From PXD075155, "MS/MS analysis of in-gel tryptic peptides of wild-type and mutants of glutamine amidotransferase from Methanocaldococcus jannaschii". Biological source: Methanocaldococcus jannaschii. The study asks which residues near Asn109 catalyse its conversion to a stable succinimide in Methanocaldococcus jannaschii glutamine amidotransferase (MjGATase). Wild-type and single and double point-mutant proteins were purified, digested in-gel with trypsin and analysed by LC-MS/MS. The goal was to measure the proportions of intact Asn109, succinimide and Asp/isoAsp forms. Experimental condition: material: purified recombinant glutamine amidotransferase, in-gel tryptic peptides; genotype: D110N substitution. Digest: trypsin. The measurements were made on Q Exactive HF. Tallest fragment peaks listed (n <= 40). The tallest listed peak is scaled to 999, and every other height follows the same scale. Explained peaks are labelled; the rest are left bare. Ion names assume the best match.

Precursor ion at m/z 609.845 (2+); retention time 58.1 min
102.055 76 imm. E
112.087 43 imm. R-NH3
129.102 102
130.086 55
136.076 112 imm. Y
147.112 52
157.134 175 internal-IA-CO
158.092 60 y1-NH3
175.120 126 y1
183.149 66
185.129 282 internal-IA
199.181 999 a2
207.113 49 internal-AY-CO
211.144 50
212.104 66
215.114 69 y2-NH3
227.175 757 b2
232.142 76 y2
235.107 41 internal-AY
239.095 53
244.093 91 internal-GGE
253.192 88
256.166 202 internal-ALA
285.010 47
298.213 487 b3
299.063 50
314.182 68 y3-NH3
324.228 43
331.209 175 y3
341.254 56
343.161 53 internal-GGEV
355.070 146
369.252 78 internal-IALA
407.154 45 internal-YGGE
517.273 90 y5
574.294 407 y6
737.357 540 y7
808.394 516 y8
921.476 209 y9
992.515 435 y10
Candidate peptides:
  LIALAYGGEVGR [0.99]
PTMs: none
Elemental formula: C55H91N15O16
Explained intensity: 88%
Bonds covered: 9 of 11
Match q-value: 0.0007
From protein: GMP synthase [glutamine-hydrolyzing] subunit A (guaAA, Q58970)
Location: 81-92
Species: Methanocaldococcus jannaschii
Observed mass: 1217.675 Da
Cleavage: one end was not made by the enzyme
Order not shown by the fragments: G8-E9